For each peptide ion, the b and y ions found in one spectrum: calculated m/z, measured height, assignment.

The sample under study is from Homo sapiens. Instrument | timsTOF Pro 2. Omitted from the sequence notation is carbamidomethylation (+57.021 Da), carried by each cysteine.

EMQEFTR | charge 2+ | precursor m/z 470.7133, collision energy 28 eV
261.090; 0.18 "b2+"
276.167; 0.46 "y2+"
389.149; 0.03 "b3+"
423.235; 0.52 "y3+"
552.278; 0.88 "y4+"
680.336; 1.00 "y5+"
811.377; 0.11 "y6+"

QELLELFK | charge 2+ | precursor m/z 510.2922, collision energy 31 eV
258.108; 0.19 "b2+"
294.181; 0.62 "y2+"
371.193; 0.26 "b3+"
407.265; 0.34 "y3+"
536.308; 0.72 "y4+"
613.319; 0.12 "b5+"
649.392; 1.00 "y5+"
762.476; 0.38 "y6+"
873.472; 0.24 "b7+"

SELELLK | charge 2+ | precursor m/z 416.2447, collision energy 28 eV
217.082; 0.15 "b2+"
260.197; 1.00 "y2+"
330.166; 0.13 "b3+"
373.281; 0.31 "y3+"
502.324; 0.40 "y4+"
615.408; 0.56 "y5+"
744.450; 0.48 "y6+"

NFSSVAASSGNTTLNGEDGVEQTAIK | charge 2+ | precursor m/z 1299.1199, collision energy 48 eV
331.234; 1.00 "y3+"
432.282; 0.62 "y4+"
535.251; 0.83 "b5+"
560.340; 0.44 "y5+"
606.288; 0.45 "b6+"
677.325; 0.56 "b7+"
689.383; 0.58 "y6+"
764.357; 0.89 "b8+"
960.500; 0.33 "y9+"
1260.607; 0.33 "y12+"
1337.633; 0.45 "b14+"

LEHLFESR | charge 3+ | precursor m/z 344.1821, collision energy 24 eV
262.151; 1.00 "y2+"
380.193; 1.00 "b3+"
391.194; 0.46 "y3+"
538.262; 0.44 "y4+"
651.346; 0.50 "y5+"

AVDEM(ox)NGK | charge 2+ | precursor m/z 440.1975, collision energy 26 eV
204.134; 0.31 "y2+"
286.140; 0.17 "b3+"
318.177; 0.19 "y3+"
465.213; 0.19 "y4+"
594.255; 0.48 "y5+"
709.282; 1.00 "y6+"
808.351; 0.06 "y7+"

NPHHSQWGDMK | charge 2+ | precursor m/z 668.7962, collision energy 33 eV
349.162; 0.78 "b3+"
450.202; 0.39 "y4+"
486.221; 1.00 "b4+"
636.281; 0.89 "y5+"
851.372; 0.70 "y7+"
988.431; 0.44 "y8+"

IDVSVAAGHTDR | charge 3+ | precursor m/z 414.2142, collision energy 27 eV
264.630; 0.24 "y4++"
364.178; 0.34 "y7++"
391.194; 0.17 "y3+"
413.712; 0.15 "y8++"
528.253; 0.20 "y4+"
564.276; 0.18 "y11++"
585.274; 0.37 "y5+"
656.311; 1.00 "y6+"
656.361; 0.11 "b7+"
713.383; 0.17 "b8+"
727.348; 0.32 "y7+"
826.417; 0.12 "y8+"
913.449; 0.09 "y9+"

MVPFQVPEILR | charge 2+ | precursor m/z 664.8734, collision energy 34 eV
401.287; 0.51 "y3+"
530.330; 0.80 "y4+"
627.382; 0.80 "y5+"
726.451; 0.96 "y6+"
854.509; 0.94 "y7+"
1001.578; 0.20 "y8+"
1098.631; 1.00 "y9+"

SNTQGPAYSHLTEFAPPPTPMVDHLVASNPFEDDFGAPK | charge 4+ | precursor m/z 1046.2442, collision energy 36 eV
431.188; 0.52 "b4+"
488.210; 0.12 "b5+"
561.759; 0.22 "y10++"
585.263; 0.28 "b6+"
629.297; 0.23 "b12++"
634.320; 0.47 "y6+"
693.818; 0.23 "b13++"
749.346; 0.24 "y7+"
767.352; 0.24 "b14++"
802.871; 0.78 "b15++"
803.891; 0.11 "y15++"
851.397; 0.26 "b16++"
899.923; 0.39 "b17++"
1043.454; 0.60 "b10+"
1044.988; 0.55 "y19++"
1047.500; 1.00 "b20++"
1122.510; 0.23 "y10+"
1241.091; 0.21 "y23++"
1288.597; 0.54 "b24++"
1289.618; 0.22 "y24++"

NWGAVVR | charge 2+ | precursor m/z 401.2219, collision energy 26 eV
274.187; 0.21 "y2+"
373.256; 0.18 "y3+"
444.293; 0.11 "y4+"
501.314; 1.00 "y5+"
687.394; 0.18 "y6+"

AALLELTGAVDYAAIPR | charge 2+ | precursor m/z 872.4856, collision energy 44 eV
256.166; 0.84 "b3+"
369.250; 0.62 "b4+"
498.292; 1.00 "b5+"
611.376; 0.51 "b6+"
712.424; 0.18 "b7+"
805.420; 0.69 "y7+"
840.483; 0.44 "b9+"
1032.547; 0.49 "y10+"

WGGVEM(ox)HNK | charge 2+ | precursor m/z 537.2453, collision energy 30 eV
398.215; 0.85 "y3+"
529.241; 1.00 "b5+"
545.250; 0.70 "y4+"
674.293; 0.62 "y5+"
773.361; 0.68 "y6+"
830.383; 0.35 "y7+"
887.404; 0.80 "y8+"
927.378; 0.37 "b8+"

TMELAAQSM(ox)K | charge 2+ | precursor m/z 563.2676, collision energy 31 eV
233.095; 0.57 "b2+"
294.148; 0.67 "y2+"
362.138; 0.67 "b3+"
381.180; 0.31 "y3+"
475.222; 0.76 "b4+"
509.239; 0.89 "y4+"
546.259; 0.34 "b5+"
580.276; 0.96 "y5+"
617.296; 0.33 "b6+"
651.313; 0.86 "y6+"
764.397; 1.00 "y7+"
832.387; 0.17 "b8+"
893.440; 0.47 "y8+"